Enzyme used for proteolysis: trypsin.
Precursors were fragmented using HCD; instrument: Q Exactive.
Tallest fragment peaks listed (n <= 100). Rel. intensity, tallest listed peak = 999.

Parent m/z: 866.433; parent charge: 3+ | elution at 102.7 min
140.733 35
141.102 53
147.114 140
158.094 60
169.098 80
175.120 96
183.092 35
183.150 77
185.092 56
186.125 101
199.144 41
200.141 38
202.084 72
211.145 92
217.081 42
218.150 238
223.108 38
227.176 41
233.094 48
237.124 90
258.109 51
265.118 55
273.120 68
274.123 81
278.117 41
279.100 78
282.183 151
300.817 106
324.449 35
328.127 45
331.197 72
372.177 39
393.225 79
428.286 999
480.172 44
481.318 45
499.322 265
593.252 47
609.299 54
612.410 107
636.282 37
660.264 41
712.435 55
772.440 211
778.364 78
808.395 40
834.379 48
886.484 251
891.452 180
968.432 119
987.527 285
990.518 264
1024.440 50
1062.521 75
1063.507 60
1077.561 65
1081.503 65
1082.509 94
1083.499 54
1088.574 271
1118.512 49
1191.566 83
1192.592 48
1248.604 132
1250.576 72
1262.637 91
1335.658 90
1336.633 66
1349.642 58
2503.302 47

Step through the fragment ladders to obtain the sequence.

Precursor m/z 866.433 at 3+ works out to 2596.277 Da neutral mass.

y series, read from the C-terminus, starting from water plus a proton (19.018):
y1 147.114: +128.096 = K
y2 218.150: +71.036 = A
y4 428.286: +210.136 = a mass that would fit L/I + P
y5 499.322: +71.036 = A
y6 612.410: +113.088 = L/I
y7 772.440: +160.030 = C(+57.02)
y8 886.484: +114.044 = N
y9 987.527: +101.043 = T
y10 1088.574: +101.047 = T
y11 1248.604: +160.030 = C(+57.02)
From: last y ion; to: whole peptide (MH+); difference: 1348.68 = residues not identified by this step

Here is the b series, read from the N-terminus and starting from a proton (1.007):
b2 279.100: +278.093 = a mass that would fit D + Y, or F + M, or M + M(+15.99)
b4 480.172: +201.072 = a mass that would fit N + S
b5 593.252: +113.080 = L/I
b6 778.364: +185.112 = K(+57.02)
b7 891.452: +113.088 = L/I
b8 990.518: +99.066 = V
b9 1077.561: +87.043 = S
b11 1262.637: +185.076 = a mass that would fit A + N, or G + Q

From b 1262.637, y 1248.604 and the neutral mass: 87.05 = S

So far the sequence reads <278.093><201.072>LK(+57.02)LVS<185.076>SC(+57.02)TTNC(+57.02)LA<210.136>AK, with masses in place of the unread parts. Read L as L or I.

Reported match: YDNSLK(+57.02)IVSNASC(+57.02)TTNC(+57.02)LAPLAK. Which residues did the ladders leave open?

278.093 = YD (calculated 278.090)
201.072 = NS (calculated 201.075)
185.076 = NA (calculated 185.080)
210.136 = PL (calculated 210.137)
Total: 2596.263 Da calculated, 2596.277 Da from the precursor.

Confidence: highly likely, 90%
Fragment ions:
y1 +K 147.114
y2 +A 218.150
y4 +PL 428.286
y5 +A 499.322
y6 +L 612.410
y7 +C(+57.02) 772.440
y8 +N 886.484
y9 +T 987.527
y10 +T 1088.574
y11 +C(+57.02) 1248.604
y12 +S 1335.658
b2 +YD 279.100
b4 +NS 480.172
b5 +L 593.252
b6 +K(+57.02) 778.364
b7 +I 891.452
b8 +V 990.518
b9 +S 1077.561
b11 +NA 1262.637
y2-H2O 200.141
AP-CO internal 141.102
AP internal 169.098
PL-CO internal 183.150
NS internal 202.084
PL internal 211.145
SNA internal 273.120
C(+57.02)L internal 274.123
LAP internal 282.183